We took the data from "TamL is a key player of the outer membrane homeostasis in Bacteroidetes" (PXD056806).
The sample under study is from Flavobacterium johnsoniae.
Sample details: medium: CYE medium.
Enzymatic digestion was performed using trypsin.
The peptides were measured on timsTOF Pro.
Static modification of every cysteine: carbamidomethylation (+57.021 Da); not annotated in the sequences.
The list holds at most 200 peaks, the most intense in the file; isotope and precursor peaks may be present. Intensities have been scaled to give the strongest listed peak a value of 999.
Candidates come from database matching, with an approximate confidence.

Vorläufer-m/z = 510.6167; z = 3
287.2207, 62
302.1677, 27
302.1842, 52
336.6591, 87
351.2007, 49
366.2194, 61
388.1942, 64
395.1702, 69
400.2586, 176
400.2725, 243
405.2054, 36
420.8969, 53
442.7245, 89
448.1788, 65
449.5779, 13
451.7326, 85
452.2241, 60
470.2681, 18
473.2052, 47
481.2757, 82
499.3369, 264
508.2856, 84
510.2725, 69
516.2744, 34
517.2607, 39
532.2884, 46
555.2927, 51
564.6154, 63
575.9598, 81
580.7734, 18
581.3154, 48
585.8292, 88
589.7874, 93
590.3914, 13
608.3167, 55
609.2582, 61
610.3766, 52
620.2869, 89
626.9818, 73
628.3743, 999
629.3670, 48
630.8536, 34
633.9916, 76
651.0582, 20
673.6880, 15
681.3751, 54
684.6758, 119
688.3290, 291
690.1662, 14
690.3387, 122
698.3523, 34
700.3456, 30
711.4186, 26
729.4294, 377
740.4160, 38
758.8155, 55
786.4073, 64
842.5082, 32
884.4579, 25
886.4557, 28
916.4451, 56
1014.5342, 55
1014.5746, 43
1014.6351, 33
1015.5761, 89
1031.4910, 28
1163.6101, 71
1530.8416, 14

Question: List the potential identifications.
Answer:
1. PAVTFGDITEVPKR [0.99]

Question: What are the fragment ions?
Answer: y5 = 628.3743, y6 = 729.4294, b7 = 688.3290, y4 = 499.3369, y3 = 400.2725, y12++ = 681.3751, y5-H2O = 610.3766, b6-H2O = 555.2927, b4-H2O = 351.2007, y10++ = 581.3154, y9 = 1014.5746, b5 = 516.2744, y7 = 842.5082, b10 = 1031.4910, y6-H2O = 711.4186, b9-H2O = 884.4579, y8-H2O++ = 470.2681

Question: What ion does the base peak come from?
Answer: The signal at m/z 628.3743 corresponds to y5, namely the last 5 residues (EVPKR), charge 1+.

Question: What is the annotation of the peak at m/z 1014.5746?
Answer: The peak at m/z 1014.5746 belongs to y9, i.e. the last 9 residues (GDITEVPKR), charge 1+.